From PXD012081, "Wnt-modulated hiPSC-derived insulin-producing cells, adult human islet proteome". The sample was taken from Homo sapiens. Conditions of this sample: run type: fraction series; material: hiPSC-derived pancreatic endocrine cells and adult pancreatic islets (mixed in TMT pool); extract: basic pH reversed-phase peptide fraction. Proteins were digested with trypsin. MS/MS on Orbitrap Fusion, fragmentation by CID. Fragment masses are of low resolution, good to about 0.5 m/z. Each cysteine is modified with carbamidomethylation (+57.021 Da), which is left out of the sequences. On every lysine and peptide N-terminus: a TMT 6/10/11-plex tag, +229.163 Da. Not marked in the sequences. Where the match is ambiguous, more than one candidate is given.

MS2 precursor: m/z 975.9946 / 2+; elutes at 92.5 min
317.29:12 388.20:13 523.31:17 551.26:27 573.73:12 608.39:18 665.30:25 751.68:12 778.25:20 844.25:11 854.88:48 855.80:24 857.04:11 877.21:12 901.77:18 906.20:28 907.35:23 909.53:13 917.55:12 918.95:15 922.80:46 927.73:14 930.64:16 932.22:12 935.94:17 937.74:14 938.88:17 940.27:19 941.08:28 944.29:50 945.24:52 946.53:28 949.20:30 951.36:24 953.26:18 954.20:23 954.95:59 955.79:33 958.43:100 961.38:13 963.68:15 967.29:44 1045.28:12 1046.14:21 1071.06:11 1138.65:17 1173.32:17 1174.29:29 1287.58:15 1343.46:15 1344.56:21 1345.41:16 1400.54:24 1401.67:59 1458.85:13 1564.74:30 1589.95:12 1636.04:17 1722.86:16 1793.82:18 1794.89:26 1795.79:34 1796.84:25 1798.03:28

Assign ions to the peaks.
944.29 y8, 1045.28 y9 +T, 1173.32 y10 +Q, 1343.46 y12 +GL, 1400.54 y13 +G, 317.29 b1 +S, 388.20 b2 +A, 551.26 b3 +Y, 608.39 b4 +G, 665.30 b5 +G, 778.25 b6 +L, 906.20 b7 +Q, 1344.56 b11, 523.31 a3 or y9^2, 967.29 prec-18^2, 1345.41 b11 13C

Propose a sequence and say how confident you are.
SAYGGLQTSSYLMSTR
Confidence: secure
Other contenders: none close

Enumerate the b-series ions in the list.
b1, b2, b3, b4, b5, b6, b7 and b11.

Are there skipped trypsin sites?
None present.